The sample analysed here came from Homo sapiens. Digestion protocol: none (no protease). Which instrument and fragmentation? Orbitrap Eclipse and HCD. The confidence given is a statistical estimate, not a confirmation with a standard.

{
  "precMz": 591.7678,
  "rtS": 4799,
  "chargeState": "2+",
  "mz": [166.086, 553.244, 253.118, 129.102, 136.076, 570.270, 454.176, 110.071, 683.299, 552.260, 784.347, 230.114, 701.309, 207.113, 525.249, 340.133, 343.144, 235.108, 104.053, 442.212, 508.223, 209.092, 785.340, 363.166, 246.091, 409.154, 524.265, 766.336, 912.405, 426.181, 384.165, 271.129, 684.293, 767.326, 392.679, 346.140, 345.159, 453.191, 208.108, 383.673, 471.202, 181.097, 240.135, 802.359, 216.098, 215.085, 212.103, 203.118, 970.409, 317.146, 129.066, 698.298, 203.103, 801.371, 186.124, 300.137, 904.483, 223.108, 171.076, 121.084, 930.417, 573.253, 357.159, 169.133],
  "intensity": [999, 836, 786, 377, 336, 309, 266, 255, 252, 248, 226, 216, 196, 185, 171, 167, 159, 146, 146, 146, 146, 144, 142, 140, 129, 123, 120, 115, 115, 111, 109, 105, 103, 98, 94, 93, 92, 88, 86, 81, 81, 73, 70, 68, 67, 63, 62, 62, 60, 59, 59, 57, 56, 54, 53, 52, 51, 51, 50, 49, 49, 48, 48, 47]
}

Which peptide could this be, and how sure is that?
QPMNVMTQSF (0.99)

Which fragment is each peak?
m/z 166.086: y1
m/z 553.244: b5-17
m/z 253.118: y2
m/z 570.270: b5
m/z 454.176: b4-17
m/z 683.299: b6-18
m/z 552.260: b5-18
m/z 784.347: b7-18
m/z 230.114: TQ internal
m/z 701.309: b6
m/z 340.133: b3-17
m/z 343.144: PMN internal
m/z 235.108: y2-18
m/z 104.053: imm M
m/z 442.212: PMNV internal
m/z 209.092: b2-17
m/z 363.166: y3-18
m/z 246.091: MN internal
m/z 912.405: b8-18
m/z 345.159: MNV internal
m/z 453.191: b4-18
m/z 208.108: b2-18
m/z 471.202: b4
m/z 802.359: b7
m/z 216.098: QS internal
m/z 212.103: TQ-18 internal
m/z 317.146: TQS internal
m/z 930.417: b8
m/z 573.253: PMNVM internal
m/z 357.159: b3

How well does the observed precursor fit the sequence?
Theoretical m/z = 591.7677, thus error = +0.1 ppm.

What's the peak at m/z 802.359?
At m/z 802.359 the ion is b7, which denotes the first 7 residues (QPMNVMT), charge 1+.

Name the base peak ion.
Ion y1 is the peak at m/z 166.086: the last residue (F), charge 1+.

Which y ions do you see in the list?
y1 and y2.